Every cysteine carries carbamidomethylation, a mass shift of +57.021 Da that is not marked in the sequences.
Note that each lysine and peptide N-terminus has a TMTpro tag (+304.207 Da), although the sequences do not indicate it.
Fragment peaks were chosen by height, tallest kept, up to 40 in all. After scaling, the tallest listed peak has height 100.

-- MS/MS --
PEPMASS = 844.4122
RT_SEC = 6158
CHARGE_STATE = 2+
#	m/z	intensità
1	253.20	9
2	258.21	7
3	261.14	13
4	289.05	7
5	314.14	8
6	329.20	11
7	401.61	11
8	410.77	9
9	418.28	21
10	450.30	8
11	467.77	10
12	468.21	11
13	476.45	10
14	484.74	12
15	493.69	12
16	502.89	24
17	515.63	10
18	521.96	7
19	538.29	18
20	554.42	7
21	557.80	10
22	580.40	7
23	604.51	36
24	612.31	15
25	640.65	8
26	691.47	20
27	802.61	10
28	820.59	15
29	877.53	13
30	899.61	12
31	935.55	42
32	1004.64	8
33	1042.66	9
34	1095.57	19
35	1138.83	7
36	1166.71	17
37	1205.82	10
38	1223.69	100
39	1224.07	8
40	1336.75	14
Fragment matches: 1223.69 b9 | 935.55 b6 | 604.51 b3 | 418.28 b1 | 691.47 b4 | 1095.57 b7 | 1166.71 b8 | 820.59 b5 | 1336.75 b10 | 802.61 b5-H2O | 253.20 y2
Candidate: IGESEDCAGIVSF (0.99)
Molecular formula: C66[13C]7H115N15[15N]2O26S
Calculated mass: 1686.8095 Da
Precursor mass error: +0.2 ppm
Explained intensity: 50%
Bond coverage: 10 of 12
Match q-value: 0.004
From protein: Dehydrogenase/reductase SDR family member 2, mitochondrial (DHRS2, Q13268)
Position in protein: 245-257
Species: Homo sapiens
Measured neutral mass: 1686.810 Da
Cleavage: one end was not made by the enzyme
Residues whose order the peaks leave open: G2-E3, S12-F13

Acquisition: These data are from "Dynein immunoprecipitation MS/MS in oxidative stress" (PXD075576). Source organism: Homo sapiens. Enzymatic digestion was performed using trypsin. MS2 spectra: HCD, acquired on Orbitrap Eclipse. MS2 resolution: low (0.5 m/z tolerance).